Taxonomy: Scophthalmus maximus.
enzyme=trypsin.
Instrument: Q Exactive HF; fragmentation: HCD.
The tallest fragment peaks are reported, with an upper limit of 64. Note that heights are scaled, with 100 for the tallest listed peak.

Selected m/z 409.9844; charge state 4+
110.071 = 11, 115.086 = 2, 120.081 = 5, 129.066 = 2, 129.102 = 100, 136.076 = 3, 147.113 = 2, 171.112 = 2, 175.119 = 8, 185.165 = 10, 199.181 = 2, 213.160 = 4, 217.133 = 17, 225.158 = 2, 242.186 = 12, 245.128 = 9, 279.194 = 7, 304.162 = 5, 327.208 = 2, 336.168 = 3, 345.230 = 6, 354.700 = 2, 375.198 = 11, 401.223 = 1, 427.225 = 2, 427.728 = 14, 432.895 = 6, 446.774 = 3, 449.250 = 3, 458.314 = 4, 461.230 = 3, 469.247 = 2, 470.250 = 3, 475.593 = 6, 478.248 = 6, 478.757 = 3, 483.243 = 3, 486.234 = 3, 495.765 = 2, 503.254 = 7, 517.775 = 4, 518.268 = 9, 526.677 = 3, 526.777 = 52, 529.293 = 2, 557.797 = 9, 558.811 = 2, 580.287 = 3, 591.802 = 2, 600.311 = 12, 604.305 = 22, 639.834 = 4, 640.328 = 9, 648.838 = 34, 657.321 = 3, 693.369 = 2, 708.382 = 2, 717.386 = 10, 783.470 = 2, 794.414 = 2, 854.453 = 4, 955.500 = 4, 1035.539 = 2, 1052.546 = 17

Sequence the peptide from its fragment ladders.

The precursor m/z of 409.9844 at charge 4+ translates to a neutral mass of 1635.908 Da.

y ions read from the C-terminal end; the starting point is water plus a proton (19.018):
y1 175.119: +156.101 = R
y2 304.162: +129.043 = E
y3 375.198: +71.036 = A
y4 503.254: +128.056 = Q
y5 604.305: +101.051 = T
y6 717.386: +113.081 = L/I
y7 854.453: +137.067 = H
y8 955.500: +101.047 = T
y9 1052.546: +97.046 = P
Intact peptide (MH+) less the final y ion: 584.37 = a stretch that the mass alone does not identify

b series, N-terminal residue first, counted from a proton (1.007):
b2 213.160: +212.153 = maybe L/I + V; order not shown
b 783.470: +570.310 = a stretch that the mass alone does not identify

Across the two ladders, b 213.160 to the complement of y 1052.546: 372.22 = a stretch that the mass alone does not identify

From these steps alone: [212.153][372.22]PTHLTQAER. L is written for L/I.

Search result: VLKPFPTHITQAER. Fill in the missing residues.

Gap 212.153 -> VL (212.152)
Gap 372.22 -> KPF (372.216)
Calculated mass 1635.910 Da; observed 1635.908 Da.

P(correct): 99%
Peaks accounted for: 175.119 [y1], 304.162 [y2], 375.198 [y3], 503.254 [y4], 604.305 [y5], 717.386 [y6], 854.453 [y7], 427.728 [y7++], 955.500 [y8], 478.248 [y8++], 1052.546 [y9], 526.777 [y9++], 600.311 [y10++], 648.838 [y11++], 432.895 [y11+++], 475.593 [y12+++], 213.160 [b2], 783.470 [b7], 486.234 [y4-NH3], 469.247 [y8-H2O++], 517.775 [y9-H2O++], 518.268 [y9-NH3++], 591.802 [y10-NH3++], 639.834 [y11-H2O++], 640.328 [y11-NH3++], 185.165 [a2], 217.133 [internal PF-CO], 242.186 [internal LK], 245.128 [internal PF], 336.168 [internal PTH], 449.250 [internal PTHI], 580.287 [internal PFPTH], 693.369 [internal PFPTHI], 110.071 [imm H], 120.081 [imm F]